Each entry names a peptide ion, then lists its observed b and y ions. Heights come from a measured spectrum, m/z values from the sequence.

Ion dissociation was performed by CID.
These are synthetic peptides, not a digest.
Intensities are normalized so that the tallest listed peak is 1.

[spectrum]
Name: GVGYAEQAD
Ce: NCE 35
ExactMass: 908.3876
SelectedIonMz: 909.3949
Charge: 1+
peak_mz;I;ion
333.140;0.040;y3
377.182;0.020;b4
448.219;0.040;b5
462.183;0.040;y4
533.220;0.040;y5
577.262;0.180;b6
696.284;0.050;y6
705.320;0.400;b7
753.305;0.230;y7
776.357;1.000;b8

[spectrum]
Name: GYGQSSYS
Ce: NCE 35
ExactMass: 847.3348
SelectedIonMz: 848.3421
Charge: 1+
peak_mz;I;ion
278.114;0.014;b3
406.172;0.122;b4
443.177;0.041;y4
493.204;0.189;b5
571.236;0.054;y5
580.236;0.297;b6
628.257;0.257;y6
743.299;1.000;b7

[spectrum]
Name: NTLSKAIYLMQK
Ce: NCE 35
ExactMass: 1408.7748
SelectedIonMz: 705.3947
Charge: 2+
peak_mz;I;ion
216.098;0.090;b2
275.171;0.090;y2
329.182;0.150;b3
364.719;0.020;b7^2
398.225;0.070;y6^2
406.212;0.240;y3
416.214;0.130;b4
446.250;0.010;b8^2
497.791;0.050;y8^2
502.792;0.050;b9^2
519.296;0.250;y4
541.307;0.060;y9^2
544.309;0.100;b5
597.849;0.410;y10^2
615.346;0.210;b6
632.342;0.040;b11^2
648.373;0.180;y11^2
682.359;0.650;y5
728.430;0.270;b7
795.443;0.440;y6
866.480;1.000;y7
891.493;0.170;b8
994.575;0.360;y8
1004.578;0.260;b9
1081.607;0.770;y9
1135.618;0.240;b10
1194.692;0.200;y10
1263.677;0.180;b11

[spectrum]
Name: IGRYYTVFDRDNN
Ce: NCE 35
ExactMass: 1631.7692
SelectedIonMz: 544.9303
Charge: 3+
peak_mz;I;ion
247.104;0.020;y2
317.133;0.040;y5^2
327.214;0.050;b3
362.131;0.060;y3
377.698;0.040;b6^2
390.667;1.000;y6^2
427.232;0.250;b7^2
440.201;0.110;y7^2
490.277;0.030;b4
500.766;0.250;b8^2
518.232;0.250;y4
558.280;0.280;b9^2
572.257;0.020;y9^2
633.259;0.780;y5
653.341;0.060;b5
731.839;0.020;y11^2
750.865;0.020;b12^2
754.388;0.150;b6
760.350;0.030;y12^2
780.327;0.840;y6
853.457;0.580;b7
879.396;0.050;y7
1000.525;0.030;b8

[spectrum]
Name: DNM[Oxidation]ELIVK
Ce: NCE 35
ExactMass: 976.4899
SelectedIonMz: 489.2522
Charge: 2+
peak_mz;I;ion
147.113;0.130;y1
230.077;0.093;b2
246.181;0.315;y2
301.200;1.000;y5^2
359.265;0.278;y3
374.717;0.259;y6^2
377.113;0.074;b3
431.739;0.148;y7^2
472.349;0.926;y4
506.155;0.037;b4
601.392;0.278;y5
619.239;0.093;b5
732.323;0.167;b6
748.427;0.278;y6
831.392;0.167;b7

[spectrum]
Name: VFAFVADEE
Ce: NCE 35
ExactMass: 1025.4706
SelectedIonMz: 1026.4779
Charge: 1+
peak_mz;I;ion
318.181;0.050;b3
392.130;0.010;y3
463.167;0.030;y4
465.250;0.150;b4
562.235;0.200;y5
564.318;0.340;b5
635.355;0.290;b6
709.304;0.210;y6
750.382;0.350;b7
780.341;0.370;y7
879.425;1.000;b8

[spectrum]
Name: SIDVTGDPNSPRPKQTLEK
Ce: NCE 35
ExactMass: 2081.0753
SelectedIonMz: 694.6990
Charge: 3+
peak_mz;I;ion
316.150;0.120;b3
415.219;0.040;b4
516.266;0.050;b5
548.827;0.020;y9^2
688.315;0.010;b7
697.891;0.070;y12^2
755.405;0.080;y13^2
783.915;0.580;y14^2
785.368;0.110;b8
834.439;0.960;y15^2
883.973;0.250;y16^2
941.487;1.000;y17^2
968.492;0.010;b18^2

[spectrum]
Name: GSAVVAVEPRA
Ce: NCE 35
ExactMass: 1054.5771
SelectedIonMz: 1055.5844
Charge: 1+
peak_mz;I;ion
343.209;1.000;y3
414.235;0.020;b5
472.251;0.030;y4
485.272;0.120;b6
571.320;0.050;y5
584.340;0.110;b7
642.357;0.080;y6
713.383;0.090;b8
741.425;0.040;y7
810.436;0.020;b9
840.494;0.060;y8
911.531;0.070;y9
966.537;0.650;b10
998.563;0.030;y10

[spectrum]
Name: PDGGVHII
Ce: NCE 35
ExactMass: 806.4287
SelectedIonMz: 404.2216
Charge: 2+
peak_mz;I;ion
132.102;0.030;y1
213.087;0.140;b2
245.186;0.180;y2
270.108;0.020;b3
282.132;0.820;b6^2
327.130;0.030;b4
338.674;1.000;b7^2
382.245;0.100;y3
426.198;0.050;b5
481.313;0.020;y4
538.335;0.020;y5
563.257;0.790;b6
595.356;0.370;y6
676.341;0.090;b7
710.383;0.240;y7

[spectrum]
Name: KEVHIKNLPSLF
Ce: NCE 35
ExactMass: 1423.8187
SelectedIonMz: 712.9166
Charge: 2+
peak_mz;I;ion
258.145;0.020;b2
279.170;0.050;y2
357.213;0.070;b3
366.202;0.020;y3
463.255;0.370;y4
466.284;0.010;y8^2
481.793;0.020;b8^2
494.272;0.140;b4
530.319;0.060;b9^2
534.814;0.060;y9^2
573.835;0.160;b10^2
576.339;0.080;y5
584.348;0.070;y10^2
607.356;0.480;b5
630.377;1.000;b11^2
648.869;0.070;y11^2
690.382;0.070;y6
735.451;0.090;b6
818.477;0.340;y7
849.494;0.040;b7
931.561;0.170;y8
962.578;0.640;b8
1059.631;0.020;b9
1068.620;0.180;y9
1146.663;0.020;b10
1167.688;0.090;y10
1296.731;0.030;y11